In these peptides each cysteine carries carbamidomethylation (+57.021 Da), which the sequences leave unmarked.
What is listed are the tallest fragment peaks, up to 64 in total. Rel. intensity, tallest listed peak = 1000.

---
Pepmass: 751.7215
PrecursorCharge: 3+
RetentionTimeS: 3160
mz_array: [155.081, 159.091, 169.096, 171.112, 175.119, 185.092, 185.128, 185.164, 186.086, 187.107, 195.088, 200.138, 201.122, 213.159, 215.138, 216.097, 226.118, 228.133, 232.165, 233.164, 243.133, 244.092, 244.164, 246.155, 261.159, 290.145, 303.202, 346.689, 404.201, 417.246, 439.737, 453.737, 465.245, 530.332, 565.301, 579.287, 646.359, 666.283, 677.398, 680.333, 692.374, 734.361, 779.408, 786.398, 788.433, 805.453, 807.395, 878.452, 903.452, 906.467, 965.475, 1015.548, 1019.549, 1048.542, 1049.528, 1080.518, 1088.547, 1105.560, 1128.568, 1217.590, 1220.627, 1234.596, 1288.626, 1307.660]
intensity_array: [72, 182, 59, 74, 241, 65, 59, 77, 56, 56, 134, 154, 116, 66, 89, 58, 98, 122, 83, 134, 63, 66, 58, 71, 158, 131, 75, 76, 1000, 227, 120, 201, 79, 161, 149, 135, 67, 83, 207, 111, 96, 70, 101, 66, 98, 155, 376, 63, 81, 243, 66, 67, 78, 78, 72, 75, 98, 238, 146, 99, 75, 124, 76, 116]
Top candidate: unidentified

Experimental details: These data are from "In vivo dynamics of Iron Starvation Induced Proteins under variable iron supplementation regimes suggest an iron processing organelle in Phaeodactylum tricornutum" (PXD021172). The sample originates from Phaeodactylum tricornutum. Experimental condition: material: cells. The peptides result from digestion with trypsin. The mass spectrometer was Q Exactive Plus.